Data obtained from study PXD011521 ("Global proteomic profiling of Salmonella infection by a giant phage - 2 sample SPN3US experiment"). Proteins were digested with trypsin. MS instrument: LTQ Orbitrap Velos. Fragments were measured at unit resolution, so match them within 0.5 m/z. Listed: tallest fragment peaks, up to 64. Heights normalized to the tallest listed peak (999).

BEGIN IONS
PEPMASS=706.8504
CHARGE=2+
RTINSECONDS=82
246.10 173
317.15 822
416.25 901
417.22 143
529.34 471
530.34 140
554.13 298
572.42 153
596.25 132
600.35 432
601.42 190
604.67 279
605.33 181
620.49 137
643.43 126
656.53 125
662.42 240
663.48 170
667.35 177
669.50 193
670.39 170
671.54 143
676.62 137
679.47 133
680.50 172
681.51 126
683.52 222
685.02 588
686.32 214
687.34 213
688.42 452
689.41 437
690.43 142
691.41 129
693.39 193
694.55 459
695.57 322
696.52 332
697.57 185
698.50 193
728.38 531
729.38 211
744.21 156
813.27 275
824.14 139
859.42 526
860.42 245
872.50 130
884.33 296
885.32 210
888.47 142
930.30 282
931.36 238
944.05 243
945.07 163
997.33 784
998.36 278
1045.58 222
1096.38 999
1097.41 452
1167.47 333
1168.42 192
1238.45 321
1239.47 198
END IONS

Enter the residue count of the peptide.
13 residues in total.

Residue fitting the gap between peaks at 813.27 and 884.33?
That is a gap of 71.06, so it matches alanine (A) (residue mass 71.04).

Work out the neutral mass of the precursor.
1411.686 Da, calculated as (m/z − 1.00728) × 2.

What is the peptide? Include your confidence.
1) GFYDAMQALVAAR | 0.99

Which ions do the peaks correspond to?
246.10 [y2], 317.15 [y3], 416.25 [y4], 417.22 [y4 iso1], 529.34 [y5], 530.34 [y5 iso1], 554.13 [b5], 600.35 [y6], 601.42 [y6 iso1], 728.38 [y7], 729.38 [y7 iso1], 813.27 [b7], 859.42 [y8], 860.42 [y8 iso1], 884.33 [b8], 885.32 [b8 iso1], 997.33 [b9], 998.36 [b9 iso1], 1045.58 [y10], 1096.38 [b10], 1097.41 [b10 iso1], 1167.47 [b11], 1168.42 [b11 iso1], 1238.45 [b12], 1239.47 [b12 iso1]

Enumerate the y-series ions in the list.
y2, y3, y4, y5, y6, y7, y8 and y10.

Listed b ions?
b5, b7, b8, b9, b10, b11 and b12.

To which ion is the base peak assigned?
m/z 1096.38: b10, the first 10 residues (GFYDAMQALV), charge 1+.